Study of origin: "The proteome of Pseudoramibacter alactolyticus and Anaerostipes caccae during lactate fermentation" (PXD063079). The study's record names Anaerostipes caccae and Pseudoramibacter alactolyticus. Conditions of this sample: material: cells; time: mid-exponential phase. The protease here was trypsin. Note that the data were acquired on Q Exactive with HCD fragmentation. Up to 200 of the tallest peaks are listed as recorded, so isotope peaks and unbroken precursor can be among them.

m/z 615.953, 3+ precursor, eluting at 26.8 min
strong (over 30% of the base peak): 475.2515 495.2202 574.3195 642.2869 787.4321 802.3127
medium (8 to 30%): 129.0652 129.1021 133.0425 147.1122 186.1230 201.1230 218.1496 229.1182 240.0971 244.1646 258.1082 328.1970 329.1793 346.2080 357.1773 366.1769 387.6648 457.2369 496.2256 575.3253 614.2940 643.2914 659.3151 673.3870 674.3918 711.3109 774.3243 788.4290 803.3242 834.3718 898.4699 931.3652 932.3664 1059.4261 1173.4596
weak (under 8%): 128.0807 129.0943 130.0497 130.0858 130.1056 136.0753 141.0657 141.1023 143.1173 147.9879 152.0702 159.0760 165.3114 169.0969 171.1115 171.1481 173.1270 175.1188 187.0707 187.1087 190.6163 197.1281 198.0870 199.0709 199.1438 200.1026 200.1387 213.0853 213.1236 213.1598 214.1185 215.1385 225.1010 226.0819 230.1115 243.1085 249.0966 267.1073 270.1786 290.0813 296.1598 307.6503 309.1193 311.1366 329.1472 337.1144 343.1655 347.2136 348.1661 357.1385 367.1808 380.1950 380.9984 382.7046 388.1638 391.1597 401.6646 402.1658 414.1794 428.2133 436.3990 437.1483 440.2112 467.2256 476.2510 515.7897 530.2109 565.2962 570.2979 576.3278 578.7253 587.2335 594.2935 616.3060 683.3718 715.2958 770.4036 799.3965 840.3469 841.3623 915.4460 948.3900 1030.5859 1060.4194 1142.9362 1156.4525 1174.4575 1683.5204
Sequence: DIHEFC(+57.02)EQNVVEQAK (almost certain)
Modifications: carbamidomethylation on C6 | Calculated mass: 1844.8363 Da | Bond coverage: 13 of 14 | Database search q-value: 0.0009 | Measured neutral mass: 1844.837 Da | Stretches of unproven order: D1-I2
Annotated peaks: 574.32 y5, 495.22 b4, 475.25 y4, 642.29 b5, 787.43 y7, 802.31 b6, 129.10 y1-H2O, 673.39 y6, 366.18 b3, 931.37 b7, 575.33 y5 isotope, 457.24 y4-H2O, 240.10 int EQ-H2O, 1173.46 b9, 218.15 y2, 643.29 b5 isotope, 329.18 y3-NH3, 346.21 y3, 357.18 int VEQ, 201.12 a2, 788.43 y7 isotope, 328.20 y6-H2O++, 133.04 imm(C(cam)), 898.47 y8-NH3, 496.23 b4 isotope, 932.37 b7 isotope, 147.11 y1, 258.11 int EQ, 614.29 a5, 1059.43 b8, 774.32 a6, 674.39 y6 isotope, 229.12 b2, 186.12 int NV-CO, 476.25 y4 isotope, 770.40 y7-NH3, 267.11 int HE, 414.18 int HEF, 130.09 y1-NH3, 428.21 int VEQA, 214.12 int NV, 1174.46 b9 isotope, 243.11 int QN, 290.08 int C(+57.02)E, 348.17 b3-H2O, 467.23 a4, 576.33 y5 2nd isotope, 587.23 b9++, 200.10 int QA, 329.15 int EQA, 841.36 b14-H2O++, 200.14 y2-H2O, 249.10 int HE-H2O, 401.66 b6++, 578.73 b9-NH3++, 530.21 b8++, 199.14 int VV, 380.20 int IHE, 347.21 y3 isotope, 437.15 int EFC(+57.02), 367.18 b3 isotope, 311.14 int EQA-H2O, 171.15 int VV-CO, 130.11 y1-H2O isotope, 230.11 int EQ-CO